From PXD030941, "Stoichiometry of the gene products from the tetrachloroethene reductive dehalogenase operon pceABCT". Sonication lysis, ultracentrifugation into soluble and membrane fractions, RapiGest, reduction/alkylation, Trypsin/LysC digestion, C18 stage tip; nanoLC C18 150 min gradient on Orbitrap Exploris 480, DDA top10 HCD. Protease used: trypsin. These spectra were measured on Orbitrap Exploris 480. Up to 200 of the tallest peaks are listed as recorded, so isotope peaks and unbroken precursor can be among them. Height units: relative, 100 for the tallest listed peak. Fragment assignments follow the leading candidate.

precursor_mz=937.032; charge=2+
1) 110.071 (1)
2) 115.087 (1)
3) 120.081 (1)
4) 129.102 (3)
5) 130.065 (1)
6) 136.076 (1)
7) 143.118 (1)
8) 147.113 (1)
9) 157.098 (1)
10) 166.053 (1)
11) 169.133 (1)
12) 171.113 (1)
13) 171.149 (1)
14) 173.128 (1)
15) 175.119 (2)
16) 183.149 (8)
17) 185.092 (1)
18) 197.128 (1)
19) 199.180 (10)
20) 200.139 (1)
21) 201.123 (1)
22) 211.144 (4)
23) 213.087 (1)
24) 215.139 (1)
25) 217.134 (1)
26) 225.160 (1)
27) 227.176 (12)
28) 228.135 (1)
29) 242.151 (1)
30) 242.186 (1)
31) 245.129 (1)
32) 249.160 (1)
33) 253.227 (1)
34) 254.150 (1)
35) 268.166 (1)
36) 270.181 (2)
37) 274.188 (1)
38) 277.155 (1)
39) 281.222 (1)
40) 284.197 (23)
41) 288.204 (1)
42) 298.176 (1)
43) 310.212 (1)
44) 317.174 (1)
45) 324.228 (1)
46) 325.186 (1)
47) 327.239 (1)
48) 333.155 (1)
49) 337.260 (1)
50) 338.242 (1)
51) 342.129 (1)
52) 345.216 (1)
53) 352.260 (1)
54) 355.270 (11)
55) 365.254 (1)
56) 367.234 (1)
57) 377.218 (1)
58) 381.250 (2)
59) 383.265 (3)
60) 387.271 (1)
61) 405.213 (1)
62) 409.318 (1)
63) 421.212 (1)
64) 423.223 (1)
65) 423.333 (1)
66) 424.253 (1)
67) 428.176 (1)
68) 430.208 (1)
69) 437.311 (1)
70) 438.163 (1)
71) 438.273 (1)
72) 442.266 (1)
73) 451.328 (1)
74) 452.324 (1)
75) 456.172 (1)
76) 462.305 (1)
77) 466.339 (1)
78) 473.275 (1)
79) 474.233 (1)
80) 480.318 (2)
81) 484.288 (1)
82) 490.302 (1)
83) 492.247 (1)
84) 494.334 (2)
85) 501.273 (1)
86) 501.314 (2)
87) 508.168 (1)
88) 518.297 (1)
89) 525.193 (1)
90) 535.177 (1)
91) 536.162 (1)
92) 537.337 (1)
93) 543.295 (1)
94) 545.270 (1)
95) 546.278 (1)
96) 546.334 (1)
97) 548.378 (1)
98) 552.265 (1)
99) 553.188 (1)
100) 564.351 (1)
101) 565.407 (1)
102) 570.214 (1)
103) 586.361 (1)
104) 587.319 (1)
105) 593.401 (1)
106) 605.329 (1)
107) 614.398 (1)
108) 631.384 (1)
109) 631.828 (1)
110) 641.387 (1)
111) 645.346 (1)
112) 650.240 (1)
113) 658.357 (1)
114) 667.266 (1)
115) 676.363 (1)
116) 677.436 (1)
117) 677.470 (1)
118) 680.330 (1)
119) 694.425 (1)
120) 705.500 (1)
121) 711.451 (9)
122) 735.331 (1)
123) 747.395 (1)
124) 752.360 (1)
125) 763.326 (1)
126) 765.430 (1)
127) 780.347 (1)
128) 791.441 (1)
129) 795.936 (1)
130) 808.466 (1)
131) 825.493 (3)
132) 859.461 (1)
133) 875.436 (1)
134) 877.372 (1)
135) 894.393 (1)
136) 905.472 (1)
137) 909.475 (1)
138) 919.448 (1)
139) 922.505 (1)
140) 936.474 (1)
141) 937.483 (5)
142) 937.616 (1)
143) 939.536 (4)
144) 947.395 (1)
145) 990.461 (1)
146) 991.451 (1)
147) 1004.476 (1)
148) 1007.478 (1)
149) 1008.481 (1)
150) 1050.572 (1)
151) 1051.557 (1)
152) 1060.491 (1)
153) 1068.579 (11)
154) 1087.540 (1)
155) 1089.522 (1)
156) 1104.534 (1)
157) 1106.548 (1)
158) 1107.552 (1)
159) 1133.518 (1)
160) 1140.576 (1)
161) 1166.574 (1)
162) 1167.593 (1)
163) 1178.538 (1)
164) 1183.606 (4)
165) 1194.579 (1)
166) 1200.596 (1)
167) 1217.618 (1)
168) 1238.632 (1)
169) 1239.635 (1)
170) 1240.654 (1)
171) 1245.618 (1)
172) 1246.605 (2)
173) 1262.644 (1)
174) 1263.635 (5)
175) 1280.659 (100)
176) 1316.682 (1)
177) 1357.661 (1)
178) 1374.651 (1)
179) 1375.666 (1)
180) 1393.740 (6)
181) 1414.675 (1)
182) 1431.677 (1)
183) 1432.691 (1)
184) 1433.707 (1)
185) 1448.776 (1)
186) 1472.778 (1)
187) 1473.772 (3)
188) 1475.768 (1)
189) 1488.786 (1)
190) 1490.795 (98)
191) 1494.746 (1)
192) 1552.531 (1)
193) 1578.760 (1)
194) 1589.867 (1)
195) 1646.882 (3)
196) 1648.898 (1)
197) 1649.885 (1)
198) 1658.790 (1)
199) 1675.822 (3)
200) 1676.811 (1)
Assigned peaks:
y1 +R 175.119
y2 +V 274.188
y3 +I 387.271
y4 +N 501.314
y5 +I 614.398
y6 +P 711.451
y7 +N 825.493
y8 +N 939.536
y9 +E 1068.579
y10 +D 1183.606
y11 +P 1280.659
y12 +I 1393.740
y13 +P 1490.795
y14 +V 1589.867
y15 +G 1646.882
b2 +LI 227.176
b3 +G 284.197
b4 +V 383.265
b5 +P 480.318
b6 +I 593.401
y4-NH3 484.288
y6-NH3 694.425
y7-NH3 808.466
y8-NH3 922.505
y9-H2O 1050.572
y9-NH3 1051.557
y10-NH3 1166.574
y11-H2O 1262.644
y11-NH3 1263.635
y11-H2O(2+) 631.828
y13-H2O 1472.778
y13-NH3 1473.772
b4-H2O 365.254
b5-H2O 462.305
a2 199.180
a4 355.270
a5 452.324
a6 565.407
internal-GV-CO 129.102
internal-IG-CO 143.118
internal-GV 157.098
internal-VP-CO 169.133
internal-IG 171.113
internal-PI-CO 183.149
internal-PD-CO 185.092
internal-VP 197.128
internal-IN-CO 200.139
internal-PI 211.144
internal-PD 213.087
internal-IN 228.135
internal-GVP 254.150
internal-IGV 270.181
internal-VPI 310.212
internal-NPI 325.186
internal-PDE 342.129
internal-IGVP 367.234
internal-PIPD 423.223
internal-PINI 438.273
internal-PDEN 456.172
internal-PINIV 537.337
internal-PIPDE 552.265
internal-PDENN 570.214
internal-PDENNP 667.266
Ranked matches:
- LIGVPIPDENNPINIVR, 99%
Intensity explained: 86%; Backbone bonds with an ion: 15 of 16; Specificity: one end was not made by the enzyme; Order not shown by the fragments: none